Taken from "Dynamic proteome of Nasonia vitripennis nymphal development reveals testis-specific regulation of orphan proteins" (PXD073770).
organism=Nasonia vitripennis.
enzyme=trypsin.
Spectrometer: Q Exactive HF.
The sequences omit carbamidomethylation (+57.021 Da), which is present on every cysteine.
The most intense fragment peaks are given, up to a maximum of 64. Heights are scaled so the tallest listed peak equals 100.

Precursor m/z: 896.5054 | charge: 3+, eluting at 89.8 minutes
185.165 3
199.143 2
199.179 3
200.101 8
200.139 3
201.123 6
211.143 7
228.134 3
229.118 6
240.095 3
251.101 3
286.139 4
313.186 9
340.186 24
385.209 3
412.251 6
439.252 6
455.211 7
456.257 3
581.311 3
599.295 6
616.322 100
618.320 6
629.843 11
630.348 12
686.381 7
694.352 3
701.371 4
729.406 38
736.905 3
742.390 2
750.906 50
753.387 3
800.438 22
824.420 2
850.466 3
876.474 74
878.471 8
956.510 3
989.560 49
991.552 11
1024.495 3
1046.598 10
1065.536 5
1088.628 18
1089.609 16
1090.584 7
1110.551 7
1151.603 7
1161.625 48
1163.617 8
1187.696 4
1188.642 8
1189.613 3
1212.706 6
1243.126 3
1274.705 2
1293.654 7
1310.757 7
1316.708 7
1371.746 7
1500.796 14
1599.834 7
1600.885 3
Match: AQLVVIAHDVDPIEVVLFLPALCR
Reliability: near certain, 99%
PTMs: only the fixed ones; Calculated mass: 2686.4880 Da; Share of listed intensity explained: 76%; From protein: 60S ribosomal protein L7a (A0A7M6UVP5); Taxon: Nasonia vitripennis; Observed mass: 2686.494 Da; Residues whose order the peaks leave open: A1-Q2, V5-V10, P20-R24
Fragment ions: {"y5": 616.32, "y6": 729.41, "y7": 876.47, "y8": 989.56, "y9": 1088.63, "y10": 1187.70, "b2": 200.10, "b3": 313.19, "b4": 412.25, "b10": 1046.60, "b11": 1161.63, "b11²⁺": 581.31, "b12²⁺": 629.84, "b13": 1371.75, "b13²⁺": 686.38, "b14": 1500.80, "b14²⁺": 750.91, "b15²⁺": 800.44, "y5-NH3": 599.30, "b14-NH3²⁺": 742.39, "int. VV": 199.14, "int. EV-CO": 201.12, "int. PI": 211.14, "int. EV": 229.12, "int. PIE": 340.19, "int. PIEV": 439.25, "int. DPIE": 455.21, "b12²⁺ isotope": 630.35}